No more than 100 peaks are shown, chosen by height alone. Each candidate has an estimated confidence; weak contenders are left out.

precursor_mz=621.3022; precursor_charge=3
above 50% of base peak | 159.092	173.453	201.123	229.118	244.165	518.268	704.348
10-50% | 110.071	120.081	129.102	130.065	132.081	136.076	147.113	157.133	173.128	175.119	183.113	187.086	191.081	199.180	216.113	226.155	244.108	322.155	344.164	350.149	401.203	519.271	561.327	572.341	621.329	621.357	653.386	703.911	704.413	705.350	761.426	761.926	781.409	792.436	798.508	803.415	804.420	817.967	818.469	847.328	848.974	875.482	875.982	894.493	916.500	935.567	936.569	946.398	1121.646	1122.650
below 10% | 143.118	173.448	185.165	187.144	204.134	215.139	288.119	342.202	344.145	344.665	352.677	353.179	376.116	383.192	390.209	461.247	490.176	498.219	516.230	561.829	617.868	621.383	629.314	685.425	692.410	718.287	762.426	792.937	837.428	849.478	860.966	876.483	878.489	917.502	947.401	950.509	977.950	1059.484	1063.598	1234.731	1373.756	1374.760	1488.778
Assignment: GWMDEVEVLVWGASQR
Probability: 99%
Chemical formula: C83H124N22O25S; Error: +1.0 ppm; Cleavages seen: 11 of 15; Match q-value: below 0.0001
Peak labels:
159.092	immonium W
175.119	y1+
216.113	a2+
244.108	b2+
344.145	DEV internal
344.164	y6-NH3++
344.665	y6-NH3++ 13C
352.677	y6++
376.116	MDE internal
390.209	y3+
461.247	y4+
490.176	b4+
518.268	y5+
519.271	y5+ 13C
704.348	y6+
705.350	y6+ 13C
718.287	b6+
803.415	y7+
804.420	y7+ 13C
847.328	b7+
916.500	y8+
917.502	y8+ 13C
946.398	b8+
947.401	b8+ 13C
1059.484	b9+
Probable second peptide in the scan: LDLDTALWHLIQSLPK, charge 3, m/z 621.68; its peaks: y1+ 147.113, b2+ 229.118, y2+ 244.165, b3+ 342.202, y5+ 572.341, b6+ 629.314, y6+ 685.425, y7+ 798.508, y8+ 935.567, y9+ 1121.646, y10+ 1234.731

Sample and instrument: Species listed for the study: Sulfurospirillum multivorans and Sulfurospirillum cavolei NBRC 109482. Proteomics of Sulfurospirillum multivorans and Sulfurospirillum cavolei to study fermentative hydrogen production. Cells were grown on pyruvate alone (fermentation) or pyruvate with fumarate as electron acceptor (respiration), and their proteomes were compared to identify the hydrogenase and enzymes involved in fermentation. Conditions of this sample: material: cells; extract: crude extract, short SDS gel cleanup. The sample was digested using trypsin. Instrument: Orbitrap Fusion, HCD.